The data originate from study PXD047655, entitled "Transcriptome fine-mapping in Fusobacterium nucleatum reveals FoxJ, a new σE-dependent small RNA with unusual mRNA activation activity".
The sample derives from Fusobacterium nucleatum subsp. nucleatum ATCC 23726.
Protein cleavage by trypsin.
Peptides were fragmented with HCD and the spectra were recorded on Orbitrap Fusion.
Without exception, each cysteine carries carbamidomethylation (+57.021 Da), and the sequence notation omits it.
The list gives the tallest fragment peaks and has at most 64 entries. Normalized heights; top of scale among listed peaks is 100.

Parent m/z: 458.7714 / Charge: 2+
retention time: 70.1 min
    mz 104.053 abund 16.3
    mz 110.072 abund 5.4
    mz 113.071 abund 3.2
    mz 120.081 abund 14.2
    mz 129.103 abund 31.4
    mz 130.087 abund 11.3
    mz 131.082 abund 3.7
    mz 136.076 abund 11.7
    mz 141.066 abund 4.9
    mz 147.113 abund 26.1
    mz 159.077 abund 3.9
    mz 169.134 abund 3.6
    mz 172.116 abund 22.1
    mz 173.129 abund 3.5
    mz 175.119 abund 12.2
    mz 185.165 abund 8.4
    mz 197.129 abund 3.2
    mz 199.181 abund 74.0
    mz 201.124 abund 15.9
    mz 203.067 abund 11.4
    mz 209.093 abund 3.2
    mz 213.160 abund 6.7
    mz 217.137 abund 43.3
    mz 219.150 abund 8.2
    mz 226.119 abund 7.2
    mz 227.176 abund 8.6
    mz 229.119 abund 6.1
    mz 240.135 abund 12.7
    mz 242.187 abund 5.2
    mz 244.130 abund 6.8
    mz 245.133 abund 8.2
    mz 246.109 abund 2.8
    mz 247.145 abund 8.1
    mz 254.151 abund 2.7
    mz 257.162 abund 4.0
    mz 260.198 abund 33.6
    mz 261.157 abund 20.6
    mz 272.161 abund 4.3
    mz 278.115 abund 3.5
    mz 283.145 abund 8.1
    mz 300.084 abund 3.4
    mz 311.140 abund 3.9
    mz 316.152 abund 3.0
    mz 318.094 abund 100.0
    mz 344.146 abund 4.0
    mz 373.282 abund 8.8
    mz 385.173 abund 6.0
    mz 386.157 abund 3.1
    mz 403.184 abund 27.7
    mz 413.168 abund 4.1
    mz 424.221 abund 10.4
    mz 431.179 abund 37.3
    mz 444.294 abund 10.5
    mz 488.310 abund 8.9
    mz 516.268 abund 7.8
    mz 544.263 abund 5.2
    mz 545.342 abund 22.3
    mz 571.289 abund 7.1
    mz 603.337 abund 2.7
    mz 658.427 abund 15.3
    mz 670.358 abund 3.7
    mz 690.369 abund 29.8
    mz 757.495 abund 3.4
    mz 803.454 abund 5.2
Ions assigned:
y(1) 147.11
y(2) 260.20
y(3) 373.28
y(4) 488.31
y(5) 603.34
y(6) 690.37
y(7) 803.45
b(2) 227.18
b(5) 544.26
y(1)-H2O 129.10
y(1)-NH3 130.09
y(2)-H2O 242.19
a(2) 199.18
a(5) 516.27
int(SDD-H2O) 300.08
int(ISD) 316.15
int(SDD) 318.09
int(DDI) 344.15
int(ISDD) 431.18
Candidate sequences:
1) LISDDILK: 99%
Modified residues: none
Explained intensity: 49%
Bond coverage: 7 of 7
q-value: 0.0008
Source protein: uroporphyrinogen-III C-methyltransferase (cobA, D5RAQ2)
Residues: 38-45
Measured neutral mass: 915.528 Da